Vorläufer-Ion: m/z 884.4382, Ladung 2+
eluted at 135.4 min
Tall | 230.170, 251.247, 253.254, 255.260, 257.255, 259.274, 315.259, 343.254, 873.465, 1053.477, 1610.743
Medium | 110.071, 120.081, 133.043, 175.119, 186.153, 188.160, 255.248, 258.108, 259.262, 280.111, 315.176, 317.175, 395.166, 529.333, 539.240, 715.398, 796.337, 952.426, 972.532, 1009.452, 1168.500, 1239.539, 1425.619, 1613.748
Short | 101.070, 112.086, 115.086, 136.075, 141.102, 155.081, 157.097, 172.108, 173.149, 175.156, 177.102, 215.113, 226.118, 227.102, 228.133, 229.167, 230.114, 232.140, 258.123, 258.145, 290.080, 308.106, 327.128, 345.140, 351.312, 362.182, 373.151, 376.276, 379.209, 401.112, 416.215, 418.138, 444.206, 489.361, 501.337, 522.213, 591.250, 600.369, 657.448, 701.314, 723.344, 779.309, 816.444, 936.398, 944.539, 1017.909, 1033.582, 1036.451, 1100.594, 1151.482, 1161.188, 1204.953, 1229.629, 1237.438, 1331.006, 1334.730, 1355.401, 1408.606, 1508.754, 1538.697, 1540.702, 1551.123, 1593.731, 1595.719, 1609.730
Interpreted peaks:
| m/z | ion |
|---|---|
| 175.119 | y1 +R |
| 232.140 | y2 +G |
| 379.209 | y3 +F |
| 539.240 | y4 +C[Carbamidomethyl] |
| 796.337 | y6 +QE |
| 952.426 | y8 +GV |
| 1053.477 | y9 +T |
| 1168.500 | y10 +D |
| 1239.539 | y11 +A |
| 1425.619 | y12 +W |
| 343.254 | b1 +[TMT6plex]-L |
| 529.333 | b2 +W |
| 600.369 | b3 +A |
| 715.398 | b4 +D |
| 816.444 | b5 +T |
| 873.465 | b6 +G |
| 972.532 | b7 +V |
| 1100.594 | b8 +Q |
| 1229.629 | b9 +E |
| 215.113 | y2-NH3 |
| 362.182 | y3-NH3 |
| 522.213 | y4-NH3 |
| 779.309 | y6-NH3 |
| 1036.451 | y9-NH3 |
| 1151.482 | y10-NH3 |
| 1408.606 | y12-NH3 |
| 315.259 | a1 |
| 501.337 | a2 |
| 944.539 | a7 |
| 258.145 | internal TGV |
| 345.140 | internal ADTG |
| 373.151 | internal WAD |
| 418.138 | internal QEC[Carbamidomethyl] |
| 101.070 | imm(Q) |
| 112.086 | imm(R-NH3) |
| 120.081 | imm(F) |
| 133.043 | imm(C(cam)) |
| 230.170 | cleaved tag |
Leading candidate: [TMT6plex]-LWADTGVQEC[Carbamidomethyl]FGR
Estimated confidence: secure
Modified residues: a TMT 6/10/11-plex tag on the N-terminus and carbamidomethylation on C10 | Formula: C75[13C]4H119N20[15N]O23S | Precursor mass error: +0.3 ppm | Share of listed intensity explained: 45% | Backbone bonds with an ion: 12 of 12 | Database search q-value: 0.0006 | From protein: Guanine nucleotide-binding protein G(O) subunit alpha (MGAL_10B080115, A0A8B6BYM8) | Position in protein: 124-136 | Measured neutral mass: 1766.862 Da | Residues the ladder does not order: none

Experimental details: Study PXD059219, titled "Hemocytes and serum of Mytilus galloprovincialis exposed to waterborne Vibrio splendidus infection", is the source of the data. Source organism: Mytilus galloprovincialis. Experimental condition: run type: fraction series; material: hemocytes; tmt mix: 5 control and 5 Vibrio splendidus infected pools; fraction: high pH fraction 5. Cleaved with trypsin. The measurements were made on LTQ Orbitrap Elite.